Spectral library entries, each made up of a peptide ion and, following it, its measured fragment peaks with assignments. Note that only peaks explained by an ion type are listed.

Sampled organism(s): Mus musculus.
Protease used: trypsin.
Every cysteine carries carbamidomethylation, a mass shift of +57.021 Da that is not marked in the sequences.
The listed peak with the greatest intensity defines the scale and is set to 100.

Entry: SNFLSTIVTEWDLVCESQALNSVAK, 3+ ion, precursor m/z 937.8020
120.081	20	Imm-F
129.102	15	y(1)-H2O
130.086	8	y(1)-NH3
133.043	9	Imm-C(cam)
147.113	16	y(1)
159.092	25	Imm-W
201.123	9	y(2)-NH3
202.082	74	b(2)
218.150	35	y(2)
231.097	9	internal TE
262.085	8	internal CE-CO
284.160	9	internal LST-H2O
290.080	15	internal CE
302.173	8	internal LST
317.219	9	y(3)
349.150	64	b(3)
404.250	17	y(4)
462.234	21	b(4)
514.263	11	internal WDLV
518.294	34	y(5)
532.205	11	internal TEWD
631.377	30	y(6)
632.297	9	b(6)-H2O
702.417	37	y(7)
745.386	17	b(7)-H2O
746.378	9	b(7)-NH3
813.441	11	y(8)-NH3
830.474	16	y(8)
917.503	52	y(9)
1046.547	36	y(10)
1189.549	16	y(11)-NH3
1206.576	100	y(11)
1305.645	32	y(12)
Certainty: 99%

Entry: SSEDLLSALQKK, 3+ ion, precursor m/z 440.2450
101.071	11	Imm-Q
102.055	36	Imm-E
129.102	45	y(1)-H2O
130.086	18	y(1)-NH3
147.076	55	a(2)
147.113	28	y(1)
157.061	11	b(2)-H2O
175.071	32	b(2)
189.087	15	internal SE-CO
201.123	28	internal LS
217.082	17	internal SE
229.117	17	internal DL
242.149	19	internal LQ
245.077	30	internal ED
275.207	21	y(2)
332.108	24	internal SED
358.159	12	internal EDL
385.254	13	y(7)-H2O 2+
394.256	15	y(7) 2+
403.267	12	y(3)
419.140	13	b(4)
508.312	14	y(9) 2+
516.350	20	y(4)
563.827	13	y(10)-H2O 2+
587.387	26	y(5)
674.419	100	y(6)
787.503	38	y(7)
Certainty: 99%

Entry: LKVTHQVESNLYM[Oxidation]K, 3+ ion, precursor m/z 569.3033
101.071	11	Imm-Q
102.055	5	Imm-E
110.072	14	Imm-H
129.102	100	y(1)-H2O
130.086	8	y(1)-NH3
136.076	15	Imm-Y
147.113	13	y(1)
230.149	6	y(2)-CH4SO
242.186	6	b(2)
294.148	13	y(2)
338.181	5	internal VTH
354.213	4	b(6) 2+
393.213	6	y(3)-CH4SO
457.210	8	y(3)
579.364	5	b(5)
600.802	6	y(10)-CH4SO 2+
632.804	7	y(10) 2+
683.326	5	y(11) 2+
700.860	8	y(12)-CH4SO 2+
707.372	7	y(6)-CH4SO
732.858	8	y(12) 2+
771.367	7	y(6)
900.412	7	y(7)
935.481	6	y(8)-CH4SO
999.478	6	y(8)
Certainty: 99%

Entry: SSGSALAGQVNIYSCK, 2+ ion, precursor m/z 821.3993
101.071	35	Imm-Q
129.102	21	y(1)-H2O
147.113	20	y(1)
175.071	17	b(2)
214.082	27	b(3)-H2O
301.113	25	b(4)-H2O
307.143	32	y(2)
372.151	55	b(5)-H2O
390.161	30	b(5)
394.173	55	y(3)
485.234	25	b(6)-H2O
557.237	73	y(4)
670.320	23	y(5)
784.363	41	y(6)
883.437	77	y(7)
1068.511	89	y(9)
1069.516	99	y(9) 13C
1139.552	76	y(10)
1140.551	100	y(10) 13C
1252.631	25	y(11)
1253.639	37	y(11) 13C
Certainty: 99%

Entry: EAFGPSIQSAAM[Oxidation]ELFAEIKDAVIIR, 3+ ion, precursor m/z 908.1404
102.055	15	a(1)
120.081	100	Imm-F
155.081	17	internal GP
173.092	19	a(2)
175.119	38	y(1)
185.092	16	internal PS
201.087	35	b(2)
224.102	13	internal GPS-H2O
242.113	13	internal GPS
330.143	14	b(3)-H2O
571.393	25	y(5)
686.422	28	y(6)
814.520	24	y(7)
867.970	19	y(15) 2+
903.493	22	y(16) 2+
915.010	30	y(17)-CH4SO 2+
927.593	21	y(8)
947.010	50	y(17) 2+
979.042	27	y(18)-CH4SO 2+
1002.037	17	y(18)-H2O 2+
1002.529	44	y(18)-NH3 2+
1011.039	53	y(18) 2+
1056.645	20	y(9)
1067.587	15	y(19) 2+
1111.093	15	y(20) 2+
1127.673	48	y(10)
1159.632	24	y(21) 2+
1188.129	15	y(22) 2+
1274.740	48	y(11)
1387.806	16	y(12)
Certainty: 99%